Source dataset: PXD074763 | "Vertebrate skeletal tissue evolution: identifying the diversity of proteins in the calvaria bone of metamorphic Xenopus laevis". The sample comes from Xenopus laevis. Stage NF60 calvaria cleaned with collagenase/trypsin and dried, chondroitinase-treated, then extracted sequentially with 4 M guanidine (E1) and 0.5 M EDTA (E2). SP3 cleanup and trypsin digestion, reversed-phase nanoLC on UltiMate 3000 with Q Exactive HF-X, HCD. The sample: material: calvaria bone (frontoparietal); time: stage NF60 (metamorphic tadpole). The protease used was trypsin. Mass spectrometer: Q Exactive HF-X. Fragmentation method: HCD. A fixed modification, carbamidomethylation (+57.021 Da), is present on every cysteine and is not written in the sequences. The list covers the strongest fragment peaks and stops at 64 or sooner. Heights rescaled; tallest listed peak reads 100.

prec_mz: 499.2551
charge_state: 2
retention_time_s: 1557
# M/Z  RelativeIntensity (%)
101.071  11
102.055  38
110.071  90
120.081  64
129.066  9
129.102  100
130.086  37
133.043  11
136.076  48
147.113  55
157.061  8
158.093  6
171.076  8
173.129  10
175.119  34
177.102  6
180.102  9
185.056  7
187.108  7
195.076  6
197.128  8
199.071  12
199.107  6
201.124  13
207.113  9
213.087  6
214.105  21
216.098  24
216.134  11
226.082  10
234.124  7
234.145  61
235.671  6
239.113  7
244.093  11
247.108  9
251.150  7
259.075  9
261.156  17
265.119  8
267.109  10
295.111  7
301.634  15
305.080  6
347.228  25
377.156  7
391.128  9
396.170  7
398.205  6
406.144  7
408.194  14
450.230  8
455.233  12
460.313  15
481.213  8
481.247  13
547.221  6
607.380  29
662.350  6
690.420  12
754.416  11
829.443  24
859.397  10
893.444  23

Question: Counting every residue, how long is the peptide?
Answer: A total of 8 residues.

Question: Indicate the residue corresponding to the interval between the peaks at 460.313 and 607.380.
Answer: The residue matching the gap of 147.067 is phenylalanine (F), residue mass 147.068.

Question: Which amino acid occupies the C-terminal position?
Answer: Lysine, symbol K.

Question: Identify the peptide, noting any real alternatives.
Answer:
1. NEM[Oxidation]FLISK | high, 99%

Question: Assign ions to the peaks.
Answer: [(147.113, "y1"), (234.145, "y2"), (347.228, "y3"), (460.313, "y4"), (607.380, "y5"), (754.416, "y6"), (244.093, "b2"), (391.128, "b3"), (129.102, "y1-H2O"), (130.086, "y1-NH3"), (216.134, "y2-H2O"), (690.420, "y6-CH4SO"), (226.082, "b2-H2O"), (216.098, "a2"), (408.194, "M[Oxidation]FL internal"), (102.055, "Imm-E"), (120.081, "Imm-F")]

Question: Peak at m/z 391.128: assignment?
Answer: m/z 391.128 = b3; the first 3 residues (NEM), charge 1+.

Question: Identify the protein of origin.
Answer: Matrix metalloproteinase-18-like (LOC108699276, A0A1L8FB35), residues 533 to 540.

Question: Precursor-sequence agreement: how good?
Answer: Theoretical m/z = 499.2548, thus error = +0.6 ppm.

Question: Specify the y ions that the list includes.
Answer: y1, y2, y3, y4, y5 and y6.